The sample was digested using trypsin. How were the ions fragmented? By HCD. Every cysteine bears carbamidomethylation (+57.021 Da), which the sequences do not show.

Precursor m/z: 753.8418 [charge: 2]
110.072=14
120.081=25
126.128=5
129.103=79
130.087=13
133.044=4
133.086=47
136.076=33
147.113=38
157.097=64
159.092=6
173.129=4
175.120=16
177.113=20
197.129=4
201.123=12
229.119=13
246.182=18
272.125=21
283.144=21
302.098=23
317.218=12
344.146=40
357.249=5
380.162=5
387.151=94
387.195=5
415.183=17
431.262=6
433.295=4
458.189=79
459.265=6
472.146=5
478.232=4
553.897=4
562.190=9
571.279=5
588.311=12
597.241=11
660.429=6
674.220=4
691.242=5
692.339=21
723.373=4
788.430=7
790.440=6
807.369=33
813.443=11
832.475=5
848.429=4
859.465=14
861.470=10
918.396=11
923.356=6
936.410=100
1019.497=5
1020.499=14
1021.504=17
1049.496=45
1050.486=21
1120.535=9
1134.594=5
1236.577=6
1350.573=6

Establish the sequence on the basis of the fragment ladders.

The precursor, m/z 753.8418 with charge state 2+, has neutral mass 1505.669 Da.

y series read C-terminus first; origin at water plus a proton (19.018):
y1 147.113: +128.095 = K
y2 246.182: +99.069 = V
y3 317.218: +71.036 = A
y4 431.262: +114.044 = N
y6 692.339: +261.077 = a gap that fits C(+57.02) + T, or M(+15.99) + N (order open)
y7 807.369: +115.030 = D
y8 936.410: +129.041 = E
y9 1049.496: +113.086 = L/I
y10 1120.535: +71.039 = A
End of the y ladder to MH+: 386.14 = an unread stretch

b fragments, read from the N-terminus, starting with one proton (1.007):
b(n) 157.097: +156.090 = a gap that fits R, or G + V (order open)
b(n) 272.125: +115.028 = D
b(n) 387.151: +115.026 = D
b(n) 458.189: +71.038 = A
b(n) 571.279: +113.090 = L/I

Reading, N- to C-terminus: <gap 156.090>DDALED<gap 261.077>NAVK (unresolved stretches are given as masses). I and L are not distinguished.

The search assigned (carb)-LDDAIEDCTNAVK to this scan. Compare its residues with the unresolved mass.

(carb)-L weighs 156.090, for the gap of 156.090.
C(cam)T weighs 261.078, for the gap of 261.077.
Total: 1505.667 Da calculated, 1505.669 Da from the precursor.

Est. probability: 99%
Interpreted peaks: a1+ 129.103; y1-NH3+ 130.087; C(cam) immonium 133.044; y1+ 147.113; b1+ 157.097; y2+ 246.182; b2+ 272.125; int(DDA) 302.098; y3+ 317.218; b3+ 387.151; int(DDAI) 415.183; y4+ 431.262; b4+ 458.189; b5+ 571.279; y6+ 692.339; y7+ 807.369; y8-H2O+ 918.396; y8+ 936.410; y9+ 1049.496; y10+ 1120.535